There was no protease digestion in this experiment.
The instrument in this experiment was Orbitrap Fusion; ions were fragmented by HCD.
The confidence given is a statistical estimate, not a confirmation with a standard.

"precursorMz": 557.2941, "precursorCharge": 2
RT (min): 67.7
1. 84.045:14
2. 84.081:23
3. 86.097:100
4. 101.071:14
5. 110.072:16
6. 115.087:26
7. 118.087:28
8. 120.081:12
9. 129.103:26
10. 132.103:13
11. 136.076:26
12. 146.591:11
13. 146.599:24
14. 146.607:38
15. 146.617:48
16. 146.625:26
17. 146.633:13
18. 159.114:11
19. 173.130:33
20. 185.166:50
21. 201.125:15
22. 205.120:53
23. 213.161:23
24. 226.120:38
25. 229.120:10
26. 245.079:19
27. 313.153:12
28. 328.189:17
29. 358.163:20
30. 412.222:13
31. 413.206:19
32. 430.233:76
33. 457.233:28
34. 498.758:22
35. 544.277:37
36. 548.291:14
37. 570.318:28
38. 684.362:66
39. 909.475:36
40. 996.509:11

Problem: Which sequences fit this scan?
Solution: VLDEINPQSV
Assignment confidence: high
Runners-up: none found

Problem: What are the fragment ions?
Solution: 84.045: immonium E-H2O, 86.097: immonium L/I, 101.071: immonium Q, 118.087: y1, 185.166: a2, 201.125: int LD-CO, 205.120: y2, 213.161: b2, 226.120: int PQ, 229.120: int LD, 245.079: int DE, 313.153: int PQS, 328.189: b3, 358.163: int LDE, 412.222: y4-H2O, 413.206: y4-NH3, 430.233: y4, 457.233: b4, 544.277: y5, 548.291: p-H2O++, 570.318: b5, 684.362: b6, 909.475: b8, 996.509: b9

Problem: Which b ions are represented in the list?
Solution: b2, b3, b4, b5, b6, b8 and b9.

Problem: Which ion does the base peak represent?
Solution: The peak at m/z 86.097 is the ion immonium L/I, which here means the immonium ion of leucine or isoleucine.